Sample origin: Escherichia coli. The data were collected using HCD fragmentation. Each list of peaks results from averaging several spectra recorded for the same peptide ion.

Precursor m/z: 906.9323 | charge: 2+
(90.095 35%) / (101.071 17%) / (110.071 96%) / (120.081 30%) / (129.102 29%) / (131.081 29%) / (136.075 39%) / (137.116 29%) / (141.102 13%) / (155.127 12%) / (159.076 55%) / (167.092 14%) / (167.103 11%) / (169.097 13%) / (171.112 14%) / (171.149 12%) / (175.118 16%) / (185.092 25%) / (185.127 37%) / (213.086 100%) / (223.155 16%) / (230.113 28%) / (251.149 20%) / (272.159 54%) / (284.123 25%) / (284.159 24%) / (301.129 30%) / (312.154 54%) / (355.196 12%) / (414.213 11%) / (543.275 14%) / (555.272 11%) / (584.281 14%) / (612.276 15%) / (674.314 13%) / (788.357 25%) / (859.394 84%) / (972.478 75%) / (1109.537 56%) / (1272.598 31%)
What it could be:
1) SAAPDVYHLANMAAESR(+10.01) [0.99]
Formula: C70[13C]6H119N19[15N]4O26S
Matched intensity: 78%
Species: Escherichia coli
Order not shown by the fragments: S1-A2, P4-V6, A13-E15
Peak annotations:
(90.095 35%) "?" / (101.071 17%) "?" / (110.071 96%) "immonium H" / (120.081 30%) "?" / (129.102 29%) "?" / (131.081 29%) "a2" / (136.075 39%) "immonium Y" / (137.116 29%) "?" / (141.102 13%) "int AP-CO" / (155.127 12%) "?" / (159.076 55%) "b2" / (167.092 14%) "?" / (167.103 11%) "?" / (169.097 13%) "int AP" / (171.112 14%) "?" / (171.149 12%) "?" / (175.118 16%) "?" / (185.092 25%) "int PD-CO" / (185.127 37%) "y1" / (213.086 100%) "int PD" / (223.155 16%) "int HL-CO" / (230.113 28%) "b3" / (251.149 20%) "int HL" / (272.159 54%) "y2" / (284.123 25%) "int APD" / (284.159 24%) "?" / (301.129 30%) "int YH" / (312.154 54%) "int PDV" / (355.196 12%) "?" / (414.213 11%) "int YHL" / (543.275 14%) "y5" / (555.272 11%) "y10^2+" / (584.281 14%) "?" / (612.276 15%) "int PDVYH" / (674.314 13%) "y6" / (788.357 25%) "y7" / (859.394 84%) "y8" / (972.478 75%) "y9" / (1109.537 56%) "y10" / (1272.598 31%) "y11"